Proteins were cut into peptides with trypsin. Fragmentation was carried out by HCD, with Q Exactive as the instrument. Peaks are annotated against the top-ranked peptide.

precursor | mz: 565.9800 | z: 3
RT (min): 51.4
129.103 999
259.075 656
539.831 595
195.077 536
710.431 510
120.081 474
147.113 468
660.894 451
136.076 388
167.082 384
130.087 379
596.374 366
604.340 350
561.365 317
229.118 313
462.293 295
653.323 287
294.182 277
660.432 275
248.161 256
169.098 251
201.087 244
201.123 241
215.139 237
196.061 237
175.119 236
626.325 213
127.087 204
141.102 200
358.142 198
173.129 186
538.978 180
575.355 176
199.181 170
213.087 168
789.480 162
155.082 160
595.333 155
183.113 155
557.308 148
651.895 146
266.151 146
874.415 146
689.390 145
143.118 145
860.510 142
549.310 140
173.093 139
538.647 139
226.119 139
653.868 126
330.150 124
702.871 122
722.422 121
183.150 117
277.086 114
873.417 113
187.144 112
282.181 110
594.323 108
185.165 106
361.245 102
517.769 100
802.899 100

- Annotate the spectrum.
  147.113 -> y1+ +K, 294.182 -> y2+ +F, 575.355 -> y5+ +PAL, 539.831 -> y9++, 596.374 -> y10++ +L, 660.894 -> y11++ +E, 710.431 -> y12++ +V, 277.086 -> b2+ +EM[+15.9949], 129.103 -> y1-H2O+, 130.087 -> y1-NH3+, 651.895 -> y11-H2O++, 213.087 -> b2-CH4SO+, 259.075 -> b2-H2O+, 358.142 -> b3-H2O+, 282.181 -> int. PAL, 120.081 -> immonium F

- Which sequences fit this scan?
  1. EM[+15.9949]VELPLRHPALFK	0.99

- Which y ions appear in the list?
  y1, y2, y5, y9, y10, y11 and y12.

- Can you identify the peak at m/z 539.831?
  The ion y9++ gives the peak at m/z 539.831; it corresponds to the last 9 residues (PLRHPALFK), charge 2+.